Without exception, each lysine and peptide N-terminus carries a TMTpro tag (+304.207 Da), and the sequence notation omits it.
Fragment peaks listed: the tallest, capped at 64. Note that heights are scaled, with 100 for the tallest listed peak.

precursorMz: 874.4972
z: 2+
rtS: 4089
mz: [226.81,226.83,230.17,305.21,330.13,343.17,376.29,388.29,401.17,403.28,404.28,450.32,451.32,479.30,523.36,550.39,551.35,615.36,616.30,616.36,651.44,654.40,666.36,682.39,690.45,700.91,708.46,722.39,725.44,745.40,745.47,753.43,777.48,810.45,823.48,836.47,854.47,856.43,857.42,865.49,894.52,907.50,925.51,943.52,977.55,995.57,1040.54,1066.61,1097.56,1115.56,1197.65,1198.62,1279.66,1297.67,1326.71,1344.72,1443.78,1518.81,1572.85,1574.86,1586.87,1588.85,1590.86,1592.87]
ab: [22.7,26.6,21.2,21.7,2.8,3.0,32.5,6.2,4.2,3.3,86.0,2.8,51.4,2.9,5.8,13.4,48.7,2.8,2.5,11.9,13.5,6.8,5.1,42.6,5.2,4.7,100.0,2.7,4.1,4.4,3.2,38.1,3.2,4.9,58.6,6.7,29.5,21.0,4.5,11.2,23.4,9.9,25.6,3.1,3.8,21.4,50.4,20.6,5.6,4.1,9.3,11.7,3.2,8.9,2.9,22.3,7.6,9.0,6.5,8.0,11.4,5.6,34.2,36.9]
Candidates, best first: {"VFMATAN(+0.98)GTVK": 0.99}
Chemical formula: C66[13C]14H132N14[15N]4O22S; Calculated monoisotopic mass: 1746.9835 Da; Error: -2.1 ppm; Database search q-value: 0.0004; Order not fixed by the main ion series: none
Fragment annotation: 451.32 -> y(1); 550.39 -> y(2); 651.44 -> y(3); 708.46 -> y(4); 823.48 -> y(5); 894.52 -> y(6); 995.57 -> y(7); 1066.61 -> y(8); 1197.65 -> y(9); 1344.72 -> y(10); 404.28 -> b(1); 551.35 -> b(2); 682.39 -> b(3); 753.43 -> b(4); 854.47 -> b(5); 925.51 -> b(6); 1040.54 -> b(7); 1097.56 -> b(8); 1198.62 -> b(9); 1297.67 -> b(10); 690.45 -> y(4)-H2O; 977.55 -> y(7)-H2O; 1326.71 -> y(10)-H2O; 836.47 -> b(5)-H2O; 907.50 -> b(6)-H2O; 1279.66 -> b(10)-H2O; 376.29 -> a(1); 523.36 -> a(2); 654.40 -> a(3); 725.44 -> a(4); 865.49 -> prec-H2O^2; 305.21 -> intact tag

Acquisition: The protease here was trypsin. Instrument of acquisition: Orbitrap Fusion Lumos.